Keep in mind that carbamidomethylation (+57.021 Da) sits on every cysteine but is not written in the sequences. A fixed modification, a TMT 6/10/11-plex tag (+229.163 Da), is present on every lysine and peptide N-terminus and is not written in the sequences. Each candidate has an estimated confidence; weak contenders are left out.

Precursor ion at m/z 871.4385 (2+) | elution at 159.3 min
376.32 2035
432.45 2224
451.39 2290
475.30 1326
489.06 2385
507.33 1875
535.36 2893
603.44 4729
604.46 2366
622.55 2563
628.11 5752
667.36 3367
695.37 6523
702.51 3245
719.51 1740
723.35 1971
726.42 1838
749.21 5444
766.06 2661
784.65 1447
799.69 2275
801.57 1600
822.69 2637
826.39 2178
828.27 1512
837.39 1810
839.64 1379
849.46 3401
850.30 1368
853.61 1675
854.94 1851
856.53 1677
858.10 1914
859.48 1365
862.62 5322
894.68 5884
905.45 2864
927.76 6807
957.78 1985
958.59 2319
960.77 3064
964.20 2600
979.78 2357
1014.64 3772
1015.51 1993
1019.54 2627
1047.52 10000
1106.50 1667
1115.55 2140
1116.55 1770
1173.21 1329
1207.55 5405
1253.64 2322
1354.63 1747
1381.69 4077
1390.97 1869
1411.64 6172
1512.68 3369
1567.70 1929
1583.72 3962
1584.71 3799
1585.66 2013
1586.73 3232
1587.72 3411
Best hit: TGFCPLNSFQWR
How sure: confident
Modifications: only the fixed ones | Bond coverage: 10 of 11 | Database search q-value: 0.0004 | Protein: Single-strand DNA endonuclease ASTE1 (ASTE1, Q2TB18) | Measured neutral mass: 1740.862 Da | Residues the ladder does not order: P5-L6
Marked peaks: a3 507.33, b3 535.36, a4 667.36, b4 695.37, y5 723.35, y6 837.39, prec-H2O++ 862.62, b6 905.45, b7 1019.54, y8 1047.52, b8 1106.50, y9 1207.55, b9 1253.64, y10 1354.63, b10 1381.69, y11 1411.64, b11 1567.70

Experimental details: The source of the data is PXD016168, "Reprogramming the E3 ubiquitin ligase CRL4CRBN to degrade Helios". The sample is from Homo sapiens. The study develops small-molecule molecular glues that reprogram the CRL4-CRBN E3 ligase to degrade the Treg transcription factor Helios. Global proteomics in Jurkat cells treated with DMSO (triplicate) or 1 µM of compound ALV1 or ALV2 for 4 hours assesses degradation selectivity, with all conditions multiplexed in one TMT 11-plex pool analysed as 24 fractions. Proteolysis: trypsin. Peptides were fragmented with CID and the spectra were recorded on Orbitrap Fusion Lumos. The fragment scans are low resolution (about ±0.5 m/z).